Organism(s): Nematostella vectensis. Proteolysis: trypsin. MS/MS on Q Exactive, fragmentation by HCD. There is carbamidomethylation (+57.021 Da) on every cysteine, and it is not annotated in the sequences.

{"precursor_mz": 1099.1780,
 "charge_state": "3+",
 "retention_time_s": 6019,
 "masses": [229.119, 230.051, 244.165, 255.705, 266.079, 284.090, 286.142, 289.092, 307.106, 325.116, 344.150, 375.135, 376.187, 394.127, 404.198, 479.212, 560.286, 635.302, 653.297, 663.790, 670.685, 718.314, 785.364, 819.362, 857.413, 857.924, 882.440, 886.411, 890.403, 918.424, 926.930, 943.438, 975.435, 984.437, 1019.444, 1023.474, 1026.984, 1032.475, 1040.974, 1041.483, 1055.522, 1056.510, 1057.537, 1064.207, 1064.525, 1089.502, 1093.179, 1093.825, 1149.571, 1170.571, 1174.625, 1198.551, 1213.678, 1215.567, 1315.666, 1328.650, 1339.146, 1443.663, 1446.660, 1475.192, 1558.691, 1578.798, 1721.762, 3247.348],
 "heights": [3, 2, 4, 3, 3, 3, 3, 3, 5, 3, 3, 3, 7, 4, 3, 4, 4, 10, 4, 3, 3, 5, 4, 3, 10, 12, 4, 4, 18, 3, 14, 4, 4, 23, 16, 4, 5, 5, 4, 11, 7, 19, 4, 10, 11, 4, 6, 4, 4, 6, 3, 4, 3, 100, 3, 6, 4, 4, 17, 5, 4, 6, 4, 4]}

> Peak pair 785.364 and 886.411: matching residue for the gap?
Gap: 101.047 | Match: threonine (T) | Residue mass: 101.048

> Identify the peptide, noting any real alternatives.
DLFASHNTGINFEKYDDIPVEATGQECPK, probability 99%

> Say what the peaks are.
1215.567 -> y11 | 984.437 -> b17^2+ | 1056.510 -> b10 | 890.403 -> y8 | 1446.660 -> b13 | 1019.444 -> y9 | 926.930 -> b16^2+ | 376.187 -> b3 | 1093.179 -> prec-18^3+ | 1170.571 -> b11 | 1328.650 -> y12 | 1032.475 -> b18-17^2+ | 718.314 -> y6 | 1089.502 -> b19^2+ | 394.127 -> internal YDD | 975.435 -> b17-18^2+ | 653.297 -> b6-18 | 1040.974 -> b18^2+ | 886.411 -> b8 | 1558.691 -> y14 | 943.438 -> b9 | 785.364 -> b7 | 1721.762 -> y15 | 1443.663 -> y13 | 1198.551 -> y11-17 | 244.165 -> y2 | 229.119 -> b2 | 404.198 -> y3 | 918.424 -> b16-17^2+ | 819.362 -> y7